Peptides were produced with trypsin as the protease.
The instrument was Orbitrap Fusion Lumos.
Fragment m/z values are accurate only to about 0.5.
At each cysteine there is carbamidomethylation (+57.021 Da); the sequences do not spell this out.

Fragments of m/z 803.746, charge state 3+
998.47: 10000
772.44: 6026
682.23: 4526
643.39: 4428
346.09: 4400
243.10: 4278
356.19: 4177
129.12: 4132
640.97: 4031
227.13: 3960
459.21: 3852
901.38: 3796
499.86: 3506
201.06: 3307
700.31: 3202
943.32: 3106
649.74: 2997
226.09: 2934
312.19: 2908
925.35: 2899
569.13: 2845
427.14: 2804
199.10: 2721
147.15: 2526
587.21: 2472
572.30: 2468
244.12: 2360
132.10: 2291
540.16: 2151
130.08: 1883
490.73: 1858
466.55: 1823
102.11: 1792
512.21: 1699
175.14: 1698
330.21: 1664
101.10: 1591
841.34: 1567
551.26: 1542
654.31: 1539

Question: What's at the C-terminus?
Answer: Arginine, i.e. R.

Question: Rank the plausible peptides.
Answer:
#1 EAEKEIQDINQLPEEALLGNR (0.99)

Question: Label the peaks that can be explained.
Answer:
ion	m/z
b2(2+)	101.10
y1	175.14
b2	201.06
b3	330.21
y3	346.09
y4	459.21
y9(2+)	499.86
b5-H2O	569.13
y5	572.30
b5	587.21
b11-H2O(2+)	640.97
y6	643.39
b11(2+)	649.74
b6	700.31
y7	772.44
y8	901.38
b8-H2O	925.35
b8	943.32
y9	998.47

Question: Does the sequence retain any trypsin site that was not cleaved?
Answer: 1, located after K4.

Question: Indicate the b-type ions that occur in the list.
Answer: b2, b3, b5, b6, b8 and b11.

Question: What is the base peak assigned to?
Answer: The peak at m/z 998.47 is y9: the last 9 residues (PEEALLGNR), charge 1+.

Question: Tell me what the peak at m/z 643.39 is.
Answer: m/z 643.39, ion y6, the last 6 residues (ALLGNR), charge 1+.